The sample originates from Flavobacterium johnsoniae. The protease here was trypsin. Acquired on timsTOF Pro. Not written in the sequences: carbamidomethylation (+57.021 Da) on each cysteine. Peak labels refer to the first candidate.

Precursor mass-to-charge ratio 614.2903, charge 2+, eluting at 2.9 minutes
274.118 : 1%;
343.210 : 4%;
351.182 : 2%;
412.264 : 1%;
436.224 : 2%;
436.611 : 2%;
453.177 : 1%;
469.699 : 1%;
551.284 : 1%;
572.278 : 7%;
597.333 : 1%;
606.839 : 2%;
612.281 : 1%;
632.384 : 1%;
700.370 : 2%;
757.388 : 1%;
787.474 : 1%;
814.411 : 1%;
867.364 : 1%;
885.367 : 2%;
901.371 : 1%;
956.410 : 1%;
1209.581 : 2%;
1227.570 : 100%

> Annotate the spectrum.
* 343.21 = y_3 +APR
* 572.28 = y_6 +GGD
* 700.37 = y_7 +K
* 757.39 = y_8 +G
* 814.41 = y_9 +G
* 436.22 = y_10(2+) +G
* 885.37 = b_11
* 956.41 = b_12 +A
* 453.18 = b_6-H2O
* 867.36 = b_11-H2O
* 469.70 = b_12-H2O(2+)
* 1227.57 = precursor

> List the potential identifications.
#1 [Gln->pyro-Glu]-QSGTGGGKGGDAPR: 99%

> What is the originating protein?
Small ribosomal subunit protein uS3 (rpsC, A5FMZ4), residues 222 to 235.

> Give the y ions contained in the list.
y3, y6, y7, y8, y9 and y10.

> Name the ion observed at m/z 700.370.
For m/z 700.370, the assignment is y_7: the last 7 residues (KGGDAPR), charge 1+.